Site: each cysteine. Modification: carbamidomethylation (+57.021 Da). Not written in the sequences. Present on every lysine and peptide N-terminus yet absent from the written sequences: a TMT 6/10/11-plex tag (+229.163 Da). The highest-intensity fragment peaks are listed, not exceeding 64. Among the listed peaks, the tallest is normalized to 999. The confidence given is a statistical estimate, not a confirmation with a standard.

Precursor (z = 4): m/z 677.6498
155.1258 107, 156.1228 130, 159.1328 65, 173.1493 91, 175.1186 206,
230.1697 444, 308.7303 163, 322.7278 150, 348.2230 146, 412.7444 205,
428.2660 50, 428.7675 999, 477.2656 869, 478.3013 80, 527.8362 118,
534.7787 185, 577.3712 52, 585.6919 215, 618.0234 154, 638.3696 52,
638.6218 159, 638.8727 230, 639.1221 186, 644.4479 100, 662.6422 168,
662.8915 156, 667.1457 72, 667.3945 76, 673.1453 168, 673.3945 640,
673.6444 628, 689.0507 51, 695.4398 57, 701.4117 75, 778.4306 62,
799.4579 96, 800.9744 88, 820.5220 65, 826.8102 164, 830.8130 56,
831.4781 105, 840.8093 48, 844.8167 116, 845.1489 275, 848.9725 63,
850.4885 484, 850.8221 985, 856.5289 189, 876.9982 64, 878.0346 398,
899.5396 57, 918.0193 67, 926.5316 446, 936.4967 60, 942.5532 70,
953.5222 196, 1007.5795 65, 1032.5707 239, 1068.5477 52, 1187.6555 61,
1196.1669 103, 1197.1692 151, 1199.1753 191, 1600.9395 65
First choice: GKPDVVVKEDEEYKR
Match confidence: 99%
Calculated mass: 2706.5728 Da
Precursor mass error: -1.0 ppm
Matched intensity: 59%
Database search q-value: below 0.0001
Neutral mass: 2706.570 Da
What each peak is:
175.1186: y1
230.1697: cleaved tag
322.7278: b2²⁺
348.2230: y3²⁺
412.7444: y4²⁺
428.7675: b4²⁺
477.2656: y5²⁺
478.3013: b5²⁺
527.8362: b6²⁺
534.7787: y6²⁺
577.3712: b7²⁺
585.6919: b10³⁺
618.0234: y11³⁺
644.4479: b2
673.1453: p-H2O⁴⁺
673.3945: p-NH3⁴⁺
673.6444: p-NH3⁴⁺ M+1
695.4398: y3
820.5220: b9²⁺
856.5289: b4
876.9982: y10²⁺
878.0346: b10²⁺
918.0193: y11-NH3²⁺
926.5316: y11²⁺
936.4967: y5-NH3
942.5532: b11²⁺
953.5222: y5
1032.5707: y13²⁺
1068.5477: y6

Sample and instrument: In terms of species, the sample is from Mus musculus. Sample details: strain: C57BL/6N; sex: male and female mixed in TMT set. The digest was prepared with trypsin. The instrument was Orbitrap Exploris 240, and the fragmentation method was HCD.